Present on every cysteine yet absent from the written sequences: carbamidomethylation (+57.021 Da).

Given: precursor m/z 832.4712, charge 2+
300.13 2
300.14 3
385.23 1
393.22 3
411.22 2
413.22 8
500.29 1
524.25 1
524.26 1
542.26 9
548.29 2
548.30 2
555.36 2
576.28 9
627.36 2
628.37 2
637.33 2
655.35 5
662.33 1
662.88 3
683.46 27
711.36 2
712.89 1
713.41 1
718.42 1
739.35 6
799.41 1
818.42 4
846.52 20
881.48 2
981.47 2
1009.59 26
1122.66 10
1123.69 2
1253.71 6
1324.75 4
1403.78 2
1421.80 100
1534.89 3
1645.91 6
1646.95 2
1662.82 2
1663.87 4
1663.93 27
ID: EIPAMIYYPVALRK (prob. 0.99)
Chemical formula: C79H126N18O19S; Theoretical neutral mass: 1662.9167 Da; Error: +6.7 ppm; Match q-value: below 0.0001; Neutral mass: 1662.928 Da; Order not shown by the fragments: P9-K14
Peak annotations: 1421.80 y(12), 1663.93 prec, 683.46 y(6), 1009.59 y(8), 846.52 y(7), 1122.66 y(9), 542.26 b(5), 576.28 internal PAMIY, 413.22 internal IPAM, 739.35 internal PAMIYY, 1253.71 y(10), 655.35 b(6), 1324.75 y(11), 818.42 b(7), 1534.89 y(13), 662.88 y(11)++, 300.14 internal PAM, 393.22 b(4)-H2O, 411.22 b(4), 981.47 b(8), 637.33 b(6)-H2O, 627.36 y(10)++, 524.26 b(5)-H2O

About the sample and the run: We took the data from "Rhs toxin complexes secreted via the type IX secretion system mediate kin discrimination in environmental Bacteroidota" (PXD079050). Organism: Chryseobacterium nematophagum. Experimental condition: material: culture supernatant (secreted proteins); time: overnight culture; extract: TCA precipitation. For digestion, trypsin was used. The spectra were recorded on timsTOF HT.